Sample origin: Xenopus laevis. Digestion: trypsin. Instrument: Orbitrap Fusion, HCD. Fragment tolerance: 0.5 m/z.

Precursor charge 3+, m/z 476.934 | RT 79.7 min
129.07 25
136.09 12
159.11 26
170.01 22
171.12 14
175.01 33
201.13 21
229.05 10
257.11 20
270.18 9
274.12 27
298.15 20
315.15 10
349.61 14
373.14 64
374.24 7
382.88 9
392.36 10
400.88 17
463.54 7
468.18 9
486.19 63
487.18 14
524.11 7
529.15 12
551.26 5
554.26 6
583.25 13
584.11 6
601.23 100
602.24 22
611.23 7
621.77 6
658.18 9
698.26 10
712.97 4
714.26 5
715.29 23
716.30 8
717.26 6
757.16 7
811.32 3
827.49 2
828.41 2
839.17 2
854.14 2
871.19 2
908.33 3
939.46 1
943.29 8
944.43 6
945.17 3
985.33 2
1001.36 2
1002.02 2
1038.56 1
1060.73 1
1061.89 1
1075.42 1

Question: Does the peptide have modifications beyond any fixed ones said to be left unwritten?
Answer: Modifications to report: none.

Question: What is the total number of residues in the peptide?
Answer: It contains 12 residues.

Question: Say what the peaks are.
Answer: y1 (175.01); y2 (274.12); y3 (373.14); y4 (486.19); y5 (601.23); y6 (714.26); y9 (1001.36); y11++ (621.77); b2 (315.15); b6 (715.29); b8 (943.29); b9++ (529.15); y2-NH3 (257.11); b2-NH3 (298.15); b6-NH3 (698.26); b4-NH3 or y4-H2O (468.18); y5-H2O or b5-NH3 (583.25); y3 13C (374.24); y4 13C (487.18); y5 13C (602.24); b6 13C (716.30)

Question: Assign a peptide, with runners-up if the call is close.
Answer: WKLGDDIDLVVR (confidence 0.99)

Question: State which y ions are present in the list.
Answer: y1, y2, y3, y4, y5, y6, y9 and y11.

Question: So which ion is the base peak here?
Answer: That's y5 at m/z 601.23, in other words the last 5 residues (DLVVR), charge 1+.

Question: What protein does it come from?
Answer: Eukaryotic translation initiation factor 3 subunit D (eif3d, Q7ZTM9), residues 366 to 377.

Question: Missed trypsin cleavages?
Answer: Count: 1. Location: after K2.